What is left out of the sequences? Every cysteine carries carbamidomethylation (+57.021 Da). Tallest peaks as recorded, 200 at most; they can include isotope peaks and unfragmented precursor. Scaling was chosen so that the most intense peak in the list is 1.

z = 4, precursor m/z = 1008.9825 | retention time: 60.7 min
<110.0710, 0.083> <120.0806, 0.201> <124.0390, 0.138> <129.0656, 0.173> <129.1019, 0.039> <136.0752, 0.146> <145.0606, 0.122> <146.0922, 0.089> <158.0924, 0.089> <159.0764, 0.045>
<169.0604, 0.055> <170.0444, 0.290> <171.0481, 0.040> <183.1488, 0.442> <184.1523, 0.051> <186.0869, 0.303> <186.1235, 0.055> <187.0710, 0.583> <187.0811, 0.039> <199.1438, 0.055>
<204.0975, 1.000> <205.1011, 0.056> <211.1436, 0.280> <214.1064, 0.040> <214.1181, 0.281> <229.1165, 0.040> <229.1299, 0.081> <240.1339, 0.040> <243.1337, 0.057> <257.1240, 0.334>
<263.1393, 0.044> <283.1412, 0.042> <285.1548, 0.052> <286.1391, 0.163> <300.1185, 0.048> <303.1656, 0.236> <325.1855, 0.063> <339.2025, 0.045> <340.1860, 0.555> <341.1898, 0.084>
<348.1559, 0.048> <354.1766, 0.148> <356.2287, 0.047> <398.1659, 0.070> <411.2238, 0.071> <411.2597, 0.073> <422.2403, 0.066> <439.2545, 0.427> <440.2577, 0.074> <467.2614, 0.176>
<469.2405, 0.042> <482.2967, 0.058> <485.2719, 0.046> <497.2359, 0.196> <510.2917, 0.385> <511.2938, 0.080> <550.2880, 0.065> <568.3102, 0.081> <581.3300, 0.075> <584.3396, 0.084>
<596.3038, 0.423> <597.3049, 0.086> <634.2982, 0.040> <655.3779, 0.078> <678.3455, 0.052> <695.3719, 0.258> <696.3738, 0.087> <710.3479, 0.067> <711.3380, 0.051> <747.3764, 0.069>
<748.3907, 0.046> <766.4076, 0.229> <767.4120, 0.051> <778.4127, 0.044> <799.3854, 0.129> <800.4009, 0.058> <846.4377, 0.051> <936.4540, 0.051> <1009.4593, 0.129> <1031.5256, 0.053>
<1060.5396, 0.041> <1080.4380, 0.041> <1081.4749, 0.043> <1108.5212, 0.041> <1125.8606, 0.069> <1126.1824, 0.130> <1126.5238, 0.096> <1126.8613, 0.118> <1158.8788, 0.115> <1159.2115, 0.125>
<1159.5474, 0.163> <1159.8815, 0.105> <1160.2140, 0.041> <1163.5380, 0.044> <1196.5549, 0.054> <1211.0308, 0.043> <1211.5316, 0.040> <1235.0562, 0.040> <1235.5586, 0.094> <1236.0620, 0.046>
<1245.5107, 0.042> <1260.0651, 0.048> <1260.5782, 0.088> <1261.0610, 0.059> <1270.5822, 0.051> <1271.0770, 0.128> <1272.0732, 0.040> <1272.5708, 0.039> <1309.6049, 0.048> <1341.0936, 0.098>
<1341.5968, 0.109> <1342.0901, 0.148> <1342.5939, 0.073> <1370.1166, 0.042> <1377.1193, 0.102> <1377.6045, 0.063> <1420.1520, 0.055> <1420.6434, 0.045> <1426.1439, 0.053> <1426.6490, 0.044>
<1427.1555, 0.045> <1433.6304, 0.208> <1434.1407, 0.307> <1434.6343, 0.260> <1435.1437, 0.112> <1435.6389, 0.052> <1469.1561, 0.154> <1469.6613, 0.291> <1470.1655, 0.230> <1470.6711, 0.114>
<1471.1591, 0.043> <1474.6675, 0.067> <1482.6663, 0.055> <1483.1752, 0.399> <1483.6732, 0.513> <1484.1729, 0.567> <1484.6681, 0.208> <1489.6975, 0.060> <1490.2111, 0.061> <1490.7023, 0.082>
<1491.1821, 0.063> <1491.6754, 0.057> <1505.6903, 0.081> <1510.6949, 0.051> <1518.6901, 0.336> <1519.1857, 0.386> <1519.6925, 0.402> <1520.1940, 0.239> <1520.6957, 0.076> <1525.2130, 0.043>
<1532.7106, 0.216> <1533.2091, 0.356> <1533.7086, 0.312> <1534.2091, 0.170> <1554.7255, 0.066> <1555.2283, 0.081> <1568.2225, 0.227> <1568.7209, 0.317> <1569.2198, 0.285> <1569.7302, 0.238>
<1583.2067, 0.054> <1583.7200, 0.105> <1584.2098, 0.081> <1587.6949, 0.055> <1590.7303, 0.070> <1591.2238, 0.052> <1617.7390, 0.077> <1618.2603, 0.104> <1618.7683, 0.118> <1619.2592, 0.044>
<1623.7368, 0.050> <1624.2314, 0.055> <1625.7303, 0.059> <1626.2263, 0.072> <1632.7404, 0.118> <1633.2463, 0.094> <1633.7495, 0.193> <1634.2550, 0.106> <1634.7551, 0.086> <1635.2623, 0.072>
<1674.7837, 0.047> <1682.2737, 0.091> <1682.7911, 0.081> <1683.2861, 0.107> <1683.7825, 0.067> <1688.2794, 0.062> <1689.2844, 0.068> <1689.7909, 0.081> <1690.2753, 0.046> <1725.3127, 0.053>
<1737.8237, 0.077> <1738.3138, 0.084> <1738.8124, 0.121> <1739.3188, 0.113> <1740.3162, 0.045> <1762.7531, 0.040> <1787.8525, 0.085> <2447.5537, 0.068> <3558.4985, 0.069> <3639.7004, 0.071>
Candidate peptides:
1. AGQPIEVAPSYVFLACNHCSSYFTGQVLHPN(deam)GGAVVNA (0.80)
2. anything else (0.20)
Fragment matches: y2+ 204.0975, y3+ 303.1656, y9+ 799.3854, y10+ 936.4540, y21++ 1108.5212, b2+ 129.0656, b3+ 257.1240, b4+ 354.1766, b5+ 467.2614, b6+ 596.3038, b7+ 695.3719, b8+ 766.4076, y2-H2O+ 186.0869, y2-NH3+ 187.0710, y3-H2O+ 285.1548, y3-NH3+ 286.1391, y30-NH3++ 1625.7303, b7-NH3+ 678.3455, b8-H2O+ 748.3907, b9-NH3+ 846.4377, b25-H2O++ 1370.1166, a3+ 229.1299, a6+ 568.3102, internal-GQP 283.1412, internal-QPI 339.2025, internal-PIE 340.1860, internal-PSY 348.1559, internal-PN(deam)GGA 398.1659, internal-PIEV 439.2545, internal-SYVF 497.2359, internal-PIEVA 510.2917, imm(H) 110.0710, imm(F) 120.0806, imm(Y) 136.0752, y2+ isotope 205.1011, internal-PIE isotope 341.1898, internal-PIEV isotope 440.2577, internal-PIEVA isotope 511.2938, b6+ isotope 597.3049, b7+ isotope 696.3738, b8+ isotope 767.4120, y30-NH3++ isotope 1626.2263

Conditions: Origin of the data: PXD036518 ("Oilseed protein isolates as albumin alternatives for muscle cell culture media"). Sample conditions: organism: Brassica napus; material: rapeseed protein isolate; extract: alkaline extraction, acid precipitation, soluble at pH 7.2, ultrafiltration 3 kDa. Digestion was done with trypsin. How were the spectra acquired? On Orbitrap Exploris 480, using HCD.